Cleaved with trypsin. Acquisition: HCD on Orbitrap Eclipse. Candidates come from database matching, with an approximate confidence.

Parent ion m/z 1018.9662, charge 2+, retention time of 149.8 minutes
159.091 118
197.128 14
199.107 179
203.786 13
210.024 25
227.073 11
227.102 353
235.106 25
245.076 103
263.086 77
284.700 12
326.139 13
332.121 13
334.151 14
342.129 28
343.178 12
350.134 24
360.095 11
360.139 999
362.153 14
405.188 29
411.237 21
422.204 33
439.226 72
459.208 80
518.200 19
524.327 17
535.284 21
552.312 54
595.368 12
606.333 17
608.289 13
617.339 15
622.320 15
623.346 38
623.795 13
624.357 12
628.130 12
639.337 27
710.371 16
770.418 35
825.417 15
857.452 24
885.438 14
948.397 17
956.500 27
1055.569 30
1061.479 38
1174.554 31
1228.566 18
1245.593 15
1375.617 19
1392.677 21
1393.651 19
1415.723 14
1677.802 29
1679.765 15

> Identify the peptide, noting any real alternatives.
DFSWSPGGNIIAFWVPED
ID confidence: 0.99

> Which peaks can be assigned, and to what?
263.086 is y2, 360.139 is y3, 459.208 is y4, 350.134 is b3, 948.397 is b9, 1061.479 is b10, 1174.554 is b11, 1245.593 is b12, 1392.677 is b13, 1677.802 is b15, 245.076 is y2-H2O, 342.129 is y3-H2O, 332.121 is b3-H2O, 518.200 is b4-H2O, 1228.566 is b12-NH3, 1375.617 is b13-NH3, 235.106 is a2, 197.128 is internal VP, 199.107 is internal PE-CO, 227.102 is internal PE, 552.312 is internal PGGNII, 159.091 is imm W

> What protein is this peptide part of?
Eukaryotic translation initiation factor 3 subunit B (Eif3b, A0A3L7HQ14), residues 456 to 473.